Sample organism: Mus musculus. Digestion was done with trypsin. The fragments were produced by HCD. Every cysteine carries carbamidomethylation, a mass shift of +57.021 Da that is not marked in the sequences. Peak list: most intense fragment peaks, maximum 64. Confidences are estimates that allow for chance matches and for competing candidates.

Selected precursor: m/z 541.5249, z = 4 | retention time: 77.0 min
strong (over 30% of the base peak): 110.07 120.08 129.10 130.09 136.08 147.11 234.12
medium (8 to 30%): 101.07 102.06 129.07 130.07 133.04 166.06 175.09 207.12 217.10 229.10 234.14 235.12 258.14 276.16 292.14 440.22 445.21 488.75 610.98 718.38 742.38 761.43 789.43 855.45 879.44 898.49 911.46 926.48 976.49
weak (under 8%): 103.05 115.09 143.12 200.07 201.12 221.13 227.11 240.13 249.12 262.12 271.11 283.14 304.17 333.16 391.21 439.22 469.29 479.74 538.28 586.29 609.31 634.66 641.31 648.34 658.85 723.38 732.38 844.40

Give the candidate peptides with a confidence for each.
NFASRPYTIHPHGVFYEK
P(correct): 0.99

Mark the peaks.
y1: 147.11
y2: 276.16
y3: 439.22
y4: 586.29
y6: 742.38
y7: 879.44
y7++: 440.22
y8: 976.49
y8++: 488.75
y15+++: 610.98
y16+++: 634.66
b2: 262.12
b3: 333.16
y1-H2O: 129.10
y1-NH3: 130.09
y2-H2O: 258.14
y8-H2O++: 479.74
a2: 234.12
int. HP-CO: 207.12
int. HP: 235.12
int. PHG: 292.14
int. GVF: 304.17
int. PHGV: 391.21
int. PHGVF: 538.28
immonium E: 102.06
immonium H: 110.07
immonium F: 120.08
immonium Y: 136.08

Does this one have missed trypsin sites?
None.

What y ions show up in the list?
y1, y2, y3, y4, y6, y7, y8, y15 and y16.